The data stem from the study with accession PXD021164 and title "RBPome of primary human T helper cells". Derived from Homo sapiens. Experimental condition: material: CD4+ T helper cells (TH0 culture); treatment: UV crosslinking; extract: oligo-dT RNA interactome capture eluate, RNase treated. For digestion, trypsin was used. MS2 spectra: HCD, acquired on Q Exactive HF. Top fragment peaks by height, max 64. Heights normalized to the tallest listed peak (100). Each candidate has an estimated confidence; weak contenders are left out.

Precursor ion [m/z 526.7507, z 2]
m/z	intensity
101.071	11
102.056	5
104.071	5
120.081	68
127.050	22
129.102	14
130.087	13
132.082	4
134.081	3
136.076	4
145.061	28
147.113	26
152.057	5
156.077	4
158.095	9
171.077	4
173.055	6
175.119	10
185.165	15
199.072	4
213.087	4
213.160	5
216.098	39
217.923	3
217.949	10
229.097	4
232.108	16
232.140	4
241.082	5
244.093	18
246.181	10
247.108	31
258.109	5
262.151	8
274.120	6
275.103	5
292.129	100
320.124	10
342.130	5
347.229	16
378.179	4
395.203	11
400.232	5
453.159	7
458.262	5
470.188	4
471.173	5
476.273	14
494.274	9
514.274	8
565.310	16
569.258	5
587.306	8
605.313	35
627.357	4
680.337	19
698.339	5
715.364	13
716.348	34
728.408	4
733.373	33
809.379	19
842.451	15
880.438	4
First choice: [Carbamidomethyl]-DFQEETVK
Posterior probability: 75%
Other candidates: D[Carbamidomethyl]FQEETVK (prob. 15%)
Species: Homo sapiens
Peak identities under the best match: Q immonium = 101.071; E immonium = 102.056; F immonium = 120.081; y1-18 = 129.102; y1-17 = 130.087; a1 = 145.061; y1 = 147.113; b1 = 173.055; y2 = 246.181; internal-QE = 258.109; a2 = 292.129; b2 = 320.124; y3 = 347.229; y4-18 = 458.262; y4 = 476.273; y5-18 = 587.306; y5 = 605.313; y6-18 = 715.364; y6-17 = 716.348; y6 = 733.373; y7 = 880.438